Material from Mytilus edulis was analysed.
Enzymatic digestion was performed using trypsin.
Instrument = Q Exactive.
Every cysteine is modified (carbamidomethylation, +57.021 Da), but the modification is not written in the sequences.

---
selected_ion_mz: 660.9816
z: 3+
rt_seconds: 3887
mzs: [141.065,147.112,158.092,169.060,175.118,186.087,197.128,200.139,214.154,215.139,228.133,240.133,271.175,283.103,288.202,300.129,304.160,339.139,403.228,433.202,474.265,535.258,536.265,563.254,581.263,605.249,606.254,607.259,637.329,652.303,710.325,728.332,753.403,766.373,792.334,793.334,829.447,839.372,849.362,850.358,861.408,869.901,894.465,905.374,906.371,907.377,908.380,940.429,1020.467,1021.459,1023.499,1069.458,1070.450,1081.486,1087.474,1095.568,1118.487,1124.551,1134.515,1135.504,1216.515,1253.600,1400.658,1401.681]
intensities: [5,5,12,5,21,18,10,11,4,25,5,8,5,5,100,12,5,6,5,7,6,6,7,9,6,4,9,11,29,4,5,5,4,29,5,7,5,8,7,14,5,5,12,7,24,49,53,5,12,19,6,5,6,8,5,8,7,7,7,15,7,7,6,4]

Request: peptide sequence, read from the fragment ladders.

Precursor m/z 660.9816 at 3+ works out to 1979.923 Da neutral mass.

In the y series, reading runs from the C-terminus and begins at water plus a proton (19.018):
y1 175.118: +156.100 = R
y2 288.202: +113.084 = L/I
y3 403.228: +115.026 = D
y4 474.265: +71.037 = A
y5 637.329: +163.064 = Y
y6 766.373: +129.044 = E
y7 894.465: +128.092 = K
y8 1023.499: +129.034 = E
y9 1124.551: +101.052 = T
y10 1253.600: +129.049 = E
y11 1400.658: +147.058 = F
Whole peptide (MH+) minus the last y ion: 580.27 = a stretch that the mass alone does not identify

In the b series, reading runs from the N-terminus and begins at a proton (1.007):
b(n) 581.263: +580.256 = a stretch that the mass alone does not identify
b(n) 728.332: +147.069 = F
b(n) 1087.474: +359.142 = a stretch that the mass alone does not identify

From these steps alone: {580.256}FETEKEYADLR. L = Leu or Ile.

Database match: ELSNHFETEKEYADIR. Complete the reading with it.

The gap of 580.256 is ELSNH, calculated 580.261.
Whole peptide: calculated 1979.922 Da, measured 1979.923.

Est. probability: 0.99
What each peak is:
m/z 158.092: y1-NH3
m/z 175.118: y1
m/z 215.139: a2
m/z 271.175: y2-NH3
m/z 288.202: y2
m/z 339.139: internal SNH
m/z 403.228: y3
m/z 474.265: y4
m/z 563.254: b5-H2O
m/z 581.263: b5
m/z 637.329: y5
m/z 710.325: b6-H2O
m/z 728.332: b6
m/z 766.373: y6
m/z 839.372: b7-H2O
m/z 869.901: y14²⁺
m/z 894.465: y7
m/z 1023.499: y8
m/z 1069.458: b9-H2O
m/z 1070.450: b9-NH3
m/z 1087.474: b9
m/z 1124.551: y9
m/z 1253.600: y10
m/z 1400.658: y11